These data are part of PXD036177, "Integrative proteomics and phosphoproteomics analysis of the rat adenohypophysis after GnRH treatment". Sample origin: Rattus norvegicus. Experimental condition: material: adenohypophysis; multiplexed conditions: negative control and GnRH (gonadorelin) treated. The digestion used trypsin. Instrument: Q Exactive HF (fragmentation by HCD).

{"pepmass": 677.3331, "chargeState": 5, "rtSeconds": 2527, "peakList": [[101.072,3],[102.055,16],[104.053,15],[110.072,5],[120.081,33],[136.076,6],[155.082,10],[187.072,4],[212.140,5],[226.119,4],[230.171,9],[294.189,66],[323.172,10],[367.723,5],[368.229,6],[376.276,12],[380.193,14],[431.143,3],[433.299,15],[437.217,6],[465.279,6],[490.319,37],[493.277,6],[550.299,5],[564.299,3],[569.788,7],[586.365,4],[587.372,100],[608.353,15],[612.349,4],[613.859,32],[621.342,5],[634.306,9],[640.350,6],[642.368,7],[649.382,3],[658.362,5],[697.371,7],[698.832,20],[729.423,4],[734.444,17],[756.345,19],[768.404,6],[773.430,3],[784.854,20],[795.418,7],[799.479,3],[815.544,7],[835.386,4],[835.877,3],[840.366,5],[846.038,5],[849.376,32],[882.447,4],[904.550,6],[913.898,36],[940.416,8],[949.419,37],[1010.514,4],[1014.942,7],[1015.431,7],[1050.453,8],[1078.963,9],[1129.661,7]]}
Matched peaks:
376.276 y1
433.299 y2
490.319 y3
587.372 y4
294.189 y4^2
734.444 y5
367.723 y5^2
904.550 y7
1129.661 y9
613.859 y10^2
642.368 y11^2
658.362 b4
795.418 b5
882.447 b6
1010.514 b7
569.788 b8^2
634.306 b9^2
698.832 b10^2
756.345 b11^2
784.854 b12^2
849.376 b13^2
913.898 b14^2
949.419 b15^2
1014.942 b16^2
1050.453 b17^2
1078.963 b18^2
640.350 b4-H2O
840.366 b13-H2O^2
940.416 b15-H2O^2
155.082 int(GP)
187.072 int(GE)
226.119 int(PQ)
323.172 int(PPQ)
380.193 int(LEH)
431.143 int(EEDG)
493.277 int(PPQGL)
101.072 Imm-Q
102.055 Imm-E
104.053 Imm-M
110.072 Imm-H
120.081 Imm-F
230.171 intact tag
Shortlist: {"[TMT6plex]-GELEHSQQEEDGEEAMAGPPQGLFPGGK[TMT6plex]": "99%"}
Mods: a TMT 6/10/11-plex tag on the N-terminus and a TMT 6/10/11-plex tag on K28
Formula: C139[13C]8H226N36[15N]2O51S
Mass error: +3.0 ppm
Cleavages seen: 22 of 27
Residues the ladder does not order: G1-E4, P20-Q21, G22-L23